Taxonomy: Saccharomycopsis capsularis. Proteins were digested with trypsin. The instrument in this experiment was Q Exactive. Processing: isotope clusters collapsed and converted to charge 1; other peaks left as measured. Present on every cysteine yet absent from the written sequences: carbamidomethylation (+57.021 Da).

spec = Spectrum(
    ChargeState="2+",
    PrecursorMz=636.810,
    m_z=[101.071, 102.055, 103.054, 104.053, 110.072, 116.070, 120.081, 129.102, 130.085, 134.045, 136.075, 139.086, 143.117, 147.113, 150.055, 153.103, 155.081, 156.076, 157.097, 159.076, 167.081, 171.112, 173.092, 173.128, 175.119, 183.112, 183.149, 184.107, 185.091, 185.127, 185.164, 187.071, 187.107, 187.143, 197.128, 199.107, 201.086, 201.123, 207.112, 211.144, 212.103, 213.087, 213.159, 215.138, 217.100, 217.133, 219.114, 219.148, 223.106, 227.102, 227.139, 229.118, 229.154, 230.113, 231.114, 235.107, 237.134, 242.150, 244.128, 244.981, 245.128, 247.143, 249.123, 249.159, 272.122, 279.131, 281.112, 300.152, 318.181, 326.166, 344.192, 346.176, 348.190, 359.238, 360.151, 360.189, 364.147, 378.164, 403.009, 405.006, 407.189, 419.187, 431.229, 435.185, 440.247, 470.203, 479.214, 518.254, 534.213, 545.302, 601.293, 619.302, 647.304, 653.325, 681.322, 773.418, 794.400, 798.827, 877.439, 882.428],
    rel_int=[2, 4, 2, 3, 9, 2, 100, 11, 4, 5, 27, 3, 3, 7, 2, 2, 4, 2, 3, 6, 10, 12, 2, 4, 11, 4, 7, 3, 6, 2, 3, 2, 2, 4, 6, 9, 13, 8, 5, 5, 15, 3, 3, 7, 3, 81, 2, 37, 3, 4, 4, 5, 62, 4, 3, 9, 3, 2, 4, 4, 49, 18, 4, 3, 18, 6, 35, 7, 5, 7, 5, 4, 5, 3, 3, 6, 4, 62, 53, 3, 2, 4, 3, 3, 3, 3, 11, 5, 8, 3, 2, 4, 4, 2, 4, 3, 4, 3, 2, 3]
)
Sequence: FVAEAYLTPFD
Probability: 0.99
Could also be: none found
Explained intensity: 38% | Backbone bonds with an ion: 8 of 10 | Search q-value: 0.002 | Protein: Actin-related protein 2/3 complex subunit 4 (DASC09_060440, A0AAV5QX68) | Neutral mass: 1271.605 Da | Residues whose order the peaks leave open: F1-V2, E4-A5
Ions assigned: 102.055 -> Imm-E | 120.081 -> Imm-F | 134.045 -> y1 | 136.075 -> Imm-Y | 219.148 -> a2 | 247.143 -> b2 | 272.122 -> int(AEA) | 281.112 -> y2 | 300.152 -> int(VAE) | 318.181 -> b3 | 346.176 -> int(TPF) | 348.190 -> int(AYL) | 360.151 -> y3-H2O | 364.147 -> int(EAY) | 378.164 -> y3 | 435.185 -> int(AEAY) | 479.214 -> y4 | 518.254 -> b5 | 653.325 -> a6 | 681.322 -> b6 | 794.400 -> b7 | 877.439 -> b8-H2O